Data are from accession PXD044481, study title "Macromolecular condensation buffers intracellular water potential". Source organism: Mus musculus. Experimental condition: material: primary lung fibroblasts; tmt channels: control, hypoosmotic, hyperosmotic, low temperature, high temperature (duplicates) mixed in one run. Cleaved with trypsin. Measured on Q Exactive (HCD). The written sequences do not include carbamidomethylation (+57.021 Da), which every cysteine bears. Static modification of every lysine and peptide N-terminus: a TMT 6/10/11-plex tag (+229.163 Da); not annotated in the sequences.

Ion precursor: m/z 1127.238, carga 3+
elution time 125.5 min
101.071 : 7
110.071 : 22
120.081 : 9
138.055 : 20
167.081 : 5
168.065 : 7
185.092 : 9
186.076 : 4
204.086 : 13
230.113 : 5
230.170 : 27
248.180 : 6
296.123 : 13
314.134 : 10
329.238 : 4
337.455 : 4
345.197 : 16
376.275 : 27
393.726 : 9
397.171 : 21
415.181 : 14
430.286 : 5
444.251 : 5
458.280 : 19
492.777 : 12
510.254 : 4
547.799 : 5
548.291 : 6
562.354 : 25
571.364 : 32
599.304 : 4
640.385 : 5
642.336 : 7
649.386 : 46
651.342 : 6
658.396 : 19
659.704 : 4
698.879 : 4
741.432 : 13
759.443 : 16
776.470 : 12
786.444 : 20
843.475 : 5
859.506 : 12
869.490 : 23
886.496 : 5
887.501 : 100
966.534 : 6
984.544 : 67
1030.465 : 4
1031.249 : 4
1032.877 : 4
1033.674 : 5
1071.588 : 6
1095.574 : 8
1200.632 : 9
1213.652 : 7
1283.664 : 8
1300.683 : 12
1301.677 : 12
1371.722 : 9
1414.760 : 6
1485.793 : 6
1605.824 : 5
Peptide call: DLLSTQPSETLASSDSFASTQPTHSWK
ID confidence: 99%
PTMs: only the fixed ones
Monoisotopic mass: 3378.6985 Da
Explained intensity: 75%
Bonds covered: 21 of 26
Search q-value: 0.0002
Species: Mus musculus
Neutral mass: 3378.692 Da
Order not shown by the fragments: P7-S8, S13-D15, S16-F17, T20-Q21
Assignments: 101.071 = immonium Q, 110.071 = immonium H, 120.081 = immonium F, 167.081 = int. PS-H2O, 185.092 = int. PS, 230.113 = int. TQ, 230.170 = cleaved tag, 296.123 = int. PSE-H2O, 314.134 = int. PSE, 345.197 = b1, 376.275 = y1, 393.726 = y4++, 415.181 = int. PSET, 430.286 = a2, 444.251 = y5++, 458.280 = b2, 492.777 = y6++, 547.799 = y7-H2O++, 548.291 = y7-NH3++, 562.354 = y2, 571.364 = b3, 599.304 = int. PSETLA, 640.385 = b4-H2O, 642.336 = y9-NH3++, 649.386 = y3, 658.396 = b4, 741.432 = b5-H2O, 759.443 = b5, 786.444 = y4, 859.506 = a6, 869.490 = b6-H2O, 887.501 = b6, 1071.588 = b8, 1095.574 = y7-NH3, 1200.632 = b9, 1213.652 = y8, 1283.664 = b10-H2O, 1300.683 = y9, 1301.677 = b10, 1371.722 = y10, 1414.760 = b11, 1485.793 = b12, 1605.824 = y12